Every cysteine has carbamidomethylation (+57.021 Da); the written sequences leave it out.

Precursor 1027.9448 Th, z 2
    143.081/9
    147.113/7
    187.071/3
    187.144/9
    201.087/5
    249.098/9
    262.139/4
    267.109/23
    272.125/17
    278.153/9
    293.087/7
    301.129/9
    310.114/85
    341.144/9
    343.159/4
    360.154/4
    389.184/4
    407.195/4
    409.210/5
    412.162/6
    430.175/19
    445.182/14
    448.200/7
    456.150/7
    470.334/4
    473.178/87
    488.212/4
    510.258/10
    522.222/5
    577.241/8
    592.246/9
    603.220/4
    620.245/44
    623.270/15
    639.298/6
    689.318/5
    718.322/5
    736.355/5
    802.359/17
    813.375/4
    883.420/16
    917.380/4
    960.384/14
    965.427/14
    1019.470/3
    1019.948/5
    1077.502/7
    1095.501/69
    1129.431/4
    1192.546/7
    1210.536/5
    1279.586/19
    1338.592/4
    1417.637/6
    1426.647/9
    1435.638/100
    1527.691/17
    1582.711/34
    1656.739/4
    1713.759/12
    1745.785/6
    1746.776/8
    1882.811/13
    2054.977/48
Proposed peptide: [Carbamyl]-EHYFPQDPDFITDEMK (0.90)
Modifications: carbamylation on the N-terminus; Elemental formula: C92H127N21O31S; Calculated mass: 2053.8728 Da; Mass error: +1.1 ppm; Share of listed intensity explained: 62%; Neutral mass: 2053.875 Da
Assigned peaks:
y1 147.11
y2 278.15
y3 407.20
y4 522.22
y5 623.27
y6 736.36
y7 883.42
y9 1095.50
y10 1210.54
y11 1338.59
y12 1435.64
y12^2 718.32
y13 1582.71
y14 1745.79
b2 310.11
b3 473.18
b4 620.25
b7 960.38
y3-H2O 389.18
y12-H2O 1417.64
a3 445.18
internal HY 301.13
internal PQD 341.14
internal PDF 360.15
internal HYF 448.20
internal FPQD 488.21
internal PDFITD 689.32
y14 13C 1746.78

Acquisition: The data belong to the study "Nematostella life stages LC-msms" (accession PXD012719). Sample origin: Nematostella vectensis. The digestion used trypsin. The experiment used Q Exactive as its mass spectrometer. Charge deconvolution was applied to those fragments whose charge was readable.